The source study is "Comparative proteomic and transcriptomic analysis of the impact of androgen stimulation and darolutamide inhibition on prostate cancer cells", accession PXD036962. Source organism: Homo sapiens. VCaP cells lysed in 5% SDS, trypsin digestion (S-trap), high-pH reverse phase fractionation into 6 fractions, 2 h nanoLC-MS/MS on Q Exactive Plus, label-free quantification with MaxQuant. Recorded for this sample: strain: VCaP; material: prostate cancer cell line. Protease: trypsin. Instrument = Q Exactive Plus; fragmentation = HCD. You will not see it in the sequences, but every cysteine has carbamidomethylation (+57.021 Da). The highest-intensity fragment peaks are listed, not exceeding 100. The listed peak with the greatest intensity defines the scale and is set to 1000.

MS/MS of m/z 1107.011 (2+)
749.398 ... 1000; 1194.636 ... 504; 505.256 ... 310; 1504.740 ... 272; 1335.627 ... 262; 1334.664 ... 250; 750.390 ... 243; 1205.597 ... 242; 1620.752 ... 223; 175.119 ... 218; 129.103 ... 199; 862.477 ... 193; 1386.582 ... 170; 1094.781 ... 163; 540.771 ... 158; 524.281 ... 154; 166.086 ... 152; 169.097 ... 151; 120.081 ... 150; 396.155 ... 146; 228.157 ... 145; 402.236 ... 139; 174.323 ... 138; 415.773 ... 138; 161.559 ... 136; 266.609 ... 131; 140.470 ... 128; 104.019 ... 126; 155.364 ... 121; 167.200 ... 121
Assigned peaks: y1 at 175.119, y4 at 524.281, y6 at 749.398, y7 at 862.477, y10 at 1205.597, y11 at 1334.664, y13 at 1504.740, imm(F) at 120.081
Possible identities:
  VM(ox)EM(ox)ADGIEVEDLPQFTTR (confidence 90%)
Modified residues: oxidation on M2 and oxidation on M4; Molecular formula: C93H149N23O35S2; Theoretical neutral mass: 2212.0028 Da; Explained intensity: 38%; Bond coverage: 7 of 18; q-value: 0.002; Protein's organism: Homo sapiens; Neutral mass: 2212.007 Da; Stretches of unproven order: V1-D6, G7-I8, V10-D12, P14-Q15, F16-T18